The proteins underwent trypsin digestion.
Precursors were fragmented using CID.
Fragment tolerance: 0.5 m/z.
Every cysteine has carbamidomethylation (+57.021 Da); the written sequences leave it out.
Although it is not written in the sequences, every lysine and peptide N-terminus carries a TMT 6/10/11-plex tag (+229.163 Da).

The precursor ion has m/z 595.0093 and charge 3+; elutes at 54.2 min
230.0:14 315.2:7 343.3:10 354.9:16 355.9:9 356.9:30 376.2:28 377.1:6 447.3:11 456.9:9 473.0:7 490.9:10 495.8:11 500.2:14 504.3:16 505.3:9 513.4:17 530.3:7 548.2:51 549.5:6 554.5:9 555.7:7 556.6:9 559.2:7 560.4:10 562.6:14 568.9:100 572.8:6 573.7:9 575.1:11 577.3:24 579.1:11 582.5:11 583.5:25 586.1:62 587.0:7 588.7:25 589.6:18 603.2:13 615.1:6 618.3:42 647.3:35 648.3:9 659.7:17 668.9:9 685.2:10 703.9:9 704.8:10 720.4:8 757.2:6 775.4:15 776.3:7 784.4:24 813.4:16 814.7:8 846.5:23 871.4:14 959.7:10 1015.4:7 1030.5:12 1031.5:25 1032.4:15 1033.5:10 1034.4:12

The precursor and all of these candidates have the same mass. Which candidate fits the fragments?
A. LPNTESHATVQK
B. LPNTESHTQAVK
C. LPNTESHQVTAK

Best fit: C

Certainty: 0.99
Identified fragments: {"b8^2": 568.9, "y3": 548.2, "b9^2": 618.3, "y4": 647.3, "y1": 376.2, "b5": 784.4, "y5": 775.4, "b6": 871.4, "y7^2": 500.2, "y2": 447.3, "b7-H2O^2": 495.8, "b1": 343.3, "b11^2": 704.8, "y6^2": 456.9, "y4 iso1": 648.3, "b10^2": 668.9, "a1": 315.2, "y5 iso1": 776.3, "y3-H2O": 530.3, "y1 iso1": 377.1}